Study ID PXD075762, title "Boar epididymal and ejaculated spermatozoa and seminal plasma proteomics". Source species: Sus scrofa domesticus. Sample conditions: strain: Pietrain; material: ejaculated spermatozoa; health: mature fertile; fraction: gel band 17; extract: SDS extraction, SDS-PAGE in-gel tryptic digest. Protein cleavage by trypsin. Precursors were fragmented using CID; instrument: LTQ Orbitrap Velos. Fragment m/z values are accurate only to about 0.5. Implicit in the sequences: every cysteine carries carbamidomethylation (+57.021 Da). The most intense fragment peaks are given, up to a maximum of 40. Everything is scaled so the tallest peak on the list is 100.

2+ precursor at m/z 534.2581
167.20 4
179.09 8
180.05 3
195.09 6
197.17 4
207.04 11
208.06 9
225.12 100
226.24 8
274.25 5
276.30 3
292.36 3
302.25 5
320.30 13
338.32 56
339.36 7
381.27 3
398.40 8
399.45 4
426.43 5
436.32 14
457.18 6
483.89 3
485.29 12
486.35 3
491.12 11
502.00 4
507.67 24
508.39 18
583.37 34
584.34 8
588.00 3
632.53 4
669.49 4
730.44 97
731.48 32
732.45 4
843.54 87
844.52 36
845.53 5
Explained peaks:
* 276.30 = y2
* 436.32 = y3
* 583.37 = y4
* 292.36 = y4 2+
* 730.44 = y5
* 843.54 = y6
* 491.12 = y7 2+
* 225.12 = b2
* 338.32 = b3
* 485.29 = b4
* 632.53 = b5
* 207.04 = b2-H2O
* 320.30 = b3-H2O
* 197.17 = a2
* 486.35 = b4 iso1
* 584.34 = y4 iso1
* 731.48 = y5 iso1
* 844.52 = y6 iso1
First choice: SHLFFCTR
Certainty: 99%
Chemical formula: C48H70N14O12S
Calculated mass: 1066.5018 Da
Error: -0.2 ppm
Matched intensity: 78%
Cleavages seen: 6 of 7
Precursor neutral mass: 1066.502 Da